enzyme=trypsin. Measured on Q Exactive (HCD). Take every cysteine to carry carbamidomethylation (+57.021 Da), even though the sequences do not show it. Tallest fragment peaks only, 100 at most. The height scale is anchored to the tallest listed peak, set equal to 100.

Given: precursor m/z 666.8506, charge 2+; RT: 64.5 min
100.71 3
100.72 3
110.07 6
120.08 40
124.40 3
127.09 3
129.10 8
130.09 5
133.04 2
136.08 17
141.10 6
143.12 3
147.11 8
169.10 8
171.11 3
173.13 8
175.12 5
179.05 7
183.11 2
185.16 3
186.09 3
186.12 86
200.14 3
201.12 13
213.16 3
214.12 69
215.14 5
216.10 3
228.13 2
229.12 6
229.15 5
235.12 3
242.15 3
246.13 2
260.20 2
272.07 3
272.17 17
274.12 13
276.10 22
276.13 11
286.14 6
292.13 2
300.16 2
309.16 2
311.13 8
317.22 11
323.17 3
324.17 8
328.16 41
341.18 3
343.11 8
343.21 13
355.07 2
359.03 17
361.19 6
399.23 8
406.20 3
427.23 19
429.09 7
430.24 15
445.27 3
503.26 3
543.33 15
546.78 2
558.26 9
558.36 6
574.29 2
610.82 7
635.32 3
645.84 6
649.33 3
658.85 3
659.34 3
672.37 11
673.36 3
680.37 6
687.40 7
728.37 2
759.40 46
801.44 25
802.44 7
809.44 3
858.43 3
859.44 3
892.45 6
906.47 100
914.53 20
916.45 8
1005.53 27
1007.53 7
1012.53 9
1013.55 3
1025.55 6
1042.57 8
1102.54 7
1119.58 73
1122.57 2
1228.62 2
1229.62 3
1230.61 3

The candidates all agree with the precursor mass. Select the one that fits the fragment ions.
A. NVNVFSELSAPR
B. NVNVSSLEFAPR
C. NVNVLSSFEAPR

Chosen: A (NVNVFSELSAPR).

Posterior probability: 0.99
Peaks accounted for:
Imm-F 120.08
internal AP-CO 141.10
internal AP 169.10
internal LS-CO 173.13
y(1) 175.12
internal LS-H2O 183.11
a(2) 186.12
internal LS 201.12
b(2) 214.12
y(2) 272.17
b(3)-NH3 311.13
b(3) 328.16
y(3) 343.21
internal NVF 361.19
a(4) 399.23
b(4) 427.23
y(4) 430.24
y(5) 543.33
b(5) 574.29
y(6) 672.37
y(7) 759.40
y(8) 906.47
y(9) 1005.53
y(10)-NH3 1102.54
y(10) 1119.58